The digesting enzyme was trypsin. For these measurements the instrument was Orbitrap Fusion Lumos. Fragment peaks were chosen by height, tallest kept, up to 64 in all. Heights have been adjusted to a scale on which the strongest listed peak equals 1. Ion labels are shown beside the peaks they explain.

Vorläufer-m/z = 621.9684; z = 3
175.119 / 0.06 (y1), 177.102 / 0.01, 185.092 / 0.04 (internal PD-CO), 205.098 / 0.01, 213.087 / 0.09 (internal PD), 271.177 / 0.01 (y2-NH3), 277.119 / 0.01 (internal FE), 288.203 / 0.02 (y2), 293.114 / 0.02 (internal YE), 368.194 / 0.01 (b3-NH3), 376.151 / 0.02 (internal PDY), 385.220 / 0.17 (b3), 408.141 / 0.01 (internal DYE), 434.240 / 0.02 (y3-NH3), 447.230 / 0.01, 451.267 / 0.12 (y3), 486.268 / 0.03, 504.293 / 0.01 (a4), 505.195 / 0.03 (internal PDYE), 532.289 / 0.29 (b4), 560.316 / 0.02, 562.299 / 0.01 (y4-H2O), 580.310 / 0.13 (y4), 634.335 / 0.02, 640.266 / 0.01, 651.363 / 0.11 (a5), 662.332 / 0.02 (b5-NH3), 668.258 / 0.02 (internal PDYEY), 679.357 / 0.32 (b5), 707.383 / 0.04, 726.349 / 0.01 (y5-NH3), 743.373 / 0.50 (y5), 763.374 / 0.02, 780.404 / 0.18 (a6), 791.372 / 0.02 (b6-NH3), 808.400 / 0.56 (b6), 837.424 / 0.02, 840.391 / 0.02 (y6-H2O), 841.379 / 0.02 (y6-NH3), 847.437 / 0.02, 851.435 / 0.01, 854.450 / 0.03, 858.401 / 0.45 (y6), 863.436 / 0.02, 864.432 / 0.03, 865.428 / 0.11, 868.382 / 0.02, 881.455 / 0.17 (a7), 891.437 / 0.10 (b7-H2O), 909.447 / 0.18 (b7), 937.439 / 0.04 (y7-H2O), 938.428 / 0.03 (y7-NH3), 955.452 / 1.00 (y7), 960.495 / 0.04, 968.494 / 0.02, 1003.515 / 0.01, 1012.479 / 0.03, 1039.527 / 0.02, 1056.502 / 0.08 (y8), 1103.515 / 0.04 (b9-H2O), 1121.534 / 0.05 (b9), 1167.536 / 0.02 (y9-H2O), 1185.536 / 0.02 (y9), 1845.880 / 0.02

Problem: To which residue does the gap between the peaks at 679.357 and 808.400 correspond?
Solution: The gap comes to 129.043. The residue that fits is glutamate (E), residue mass 129.043.

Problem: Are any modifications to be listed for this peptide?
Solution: No modification to report.

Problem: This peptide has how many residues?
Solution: 14 amino acid residues.

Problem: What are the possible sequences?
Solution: RLDFFETPDYEYLR, 0.99

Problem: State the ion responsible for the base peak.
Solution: m/z 955.452 is due to y7, that is, the last 7 residues (PDYEYLR), charge 1+.

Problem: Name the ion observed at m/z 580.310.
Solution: For m/z 580.310, the assignment is y4: the last 4 residues (EYLR), charge 1+.

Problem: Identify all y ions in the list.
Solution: y1, y2, y3, y4, y5, y6, y7, y8 and y9.